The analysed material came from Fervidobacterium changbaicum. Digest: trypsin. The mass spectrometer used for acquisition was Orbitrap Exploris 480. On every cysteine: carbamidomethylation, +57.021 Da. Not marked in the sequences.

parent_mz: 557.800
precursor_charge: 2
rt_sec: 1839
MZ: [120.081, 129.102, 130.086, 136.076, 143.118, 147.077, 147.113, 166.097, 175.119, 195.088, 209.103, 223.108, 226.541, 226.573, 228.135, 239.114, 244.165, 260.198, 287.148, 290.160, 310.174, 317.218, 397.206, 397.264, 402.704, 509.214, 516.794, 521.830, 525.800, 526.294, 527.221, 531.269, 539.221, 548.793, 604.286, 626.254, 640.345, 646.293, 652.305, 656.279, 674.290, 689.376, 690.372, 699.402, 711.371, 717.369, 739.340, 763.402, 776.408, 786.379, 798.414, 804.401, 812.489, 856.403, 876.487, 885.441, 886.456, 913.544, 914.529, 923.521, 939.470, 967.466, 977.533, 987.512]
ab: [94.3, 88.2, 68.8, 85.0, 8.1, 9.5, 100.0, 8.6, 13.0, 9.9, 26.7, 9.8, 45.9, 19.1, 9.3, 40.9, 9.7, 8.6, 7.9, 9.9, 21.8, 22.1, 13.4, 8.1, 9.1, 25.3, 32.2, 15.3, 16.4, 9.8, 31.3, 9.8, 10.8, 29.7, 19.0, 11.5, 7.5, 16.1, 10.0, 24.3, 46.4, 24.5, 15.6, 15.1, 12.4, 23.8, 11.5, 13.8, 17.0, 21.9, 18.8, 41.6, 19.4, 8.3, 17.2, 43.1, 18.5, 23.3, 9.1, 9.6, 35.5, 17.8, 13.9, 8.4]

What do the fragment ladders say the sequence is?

For the precursor at m/z 557.800 in charge state 2+, the neutral mass is 1113.585 Da.

The y-ion series, read from the C-terminus, with a start of 19.018 (water plus a proton):
y1 147.113: +128.095 = K
y2 260.198: +113.085 = L/I
y3 317.218: +57.020 = G
y? 763.402: +446.184 = a gap of unknown composition
y? 876.487: +113.085 = L/I
y? 977.533: +101.046 = T
From the last y ion to the whole peptide (MH+): 137.06 = H

Result: HTL[446.184 Da]GLK, incomplete where a mass is shown. Mass does not tell L from I, so L stands for either.

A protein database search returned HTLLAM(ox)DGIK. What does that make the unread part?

LAM(ox)D weighs 446.184, for the gap of 446.184.
Its calculated mass is 1113.585 Da, and the precursor gives 1113.585.

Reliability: near certain
Peak identities:
y1 147.113
y2 260.198
y3 317.218
y7 763.402
y8 876.487
y9 977.533
b2 239.114
y1-H2O 129.102
y1-NH3 130.086
y7-CH4SO 699.402
y8-CH4SO 812.489
precursor-CH4SO²⁺ 525.800
precursor-H2O²⁺ 548.793